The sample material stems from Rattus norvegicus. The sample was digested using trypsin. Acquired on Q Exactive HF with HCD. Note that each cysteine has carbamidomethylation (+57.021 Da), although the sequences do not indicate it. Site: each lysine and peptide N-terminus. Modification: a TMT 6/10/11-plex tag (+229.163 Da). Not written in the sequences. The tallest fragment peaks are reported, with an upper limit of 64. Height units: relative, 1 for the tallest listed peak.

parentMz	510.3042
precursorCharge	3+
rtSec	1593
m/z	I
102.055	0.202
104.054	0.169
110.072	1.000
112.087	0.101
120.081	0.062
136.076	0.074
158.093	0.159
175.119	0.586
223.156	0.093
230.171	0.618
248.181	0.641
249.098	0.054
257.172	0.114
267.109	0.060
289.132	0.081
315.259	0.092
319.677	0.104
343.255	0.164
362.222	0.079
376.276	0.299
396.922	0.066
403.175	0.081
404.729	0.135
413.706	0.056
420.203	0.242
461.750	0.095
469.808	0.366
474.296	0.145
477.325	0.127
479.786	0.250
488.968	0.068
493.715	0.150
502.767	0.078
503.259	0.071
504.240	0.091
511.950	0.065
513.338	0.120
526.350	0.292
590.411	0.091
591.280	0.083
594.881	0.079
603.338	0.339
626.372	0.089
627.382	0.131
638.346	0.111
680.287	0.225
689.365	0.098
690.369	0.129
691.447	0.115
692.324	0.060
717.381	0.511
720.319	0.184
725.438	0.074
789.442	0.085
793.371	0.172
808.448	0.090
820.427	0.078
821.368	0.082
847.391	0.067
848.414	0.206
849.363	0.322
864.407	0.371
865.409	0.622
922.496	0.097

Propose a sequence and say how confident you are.
AM[Oxidation]IEVINHK [0.98]

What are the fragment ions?
* 376.276 = y1 +K
* 513.338 = y2 +H
* 257.172 = y2++
* 627.382 = y3 +N
* 690.369 = b4
* 789.442 = b5 +V
* 362.222 = y4-NH3++
* 626.372 = b4-CH4SO
* 725.438 = b5-CH4SO
* 488.968 = precursor-CH4SO+++
* 102.055 = imm E
* 104.054 = imm M
* 110.072 = imm H
* 230.171 = cleaved tag

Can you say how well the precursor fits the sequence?
theoretical_mz=510.3022; error=+3.8 ppm.

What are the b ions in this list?
b4 and b5.

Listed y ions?
y1, y2 and y3.

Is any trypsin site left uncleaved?
Missed cleavages: none.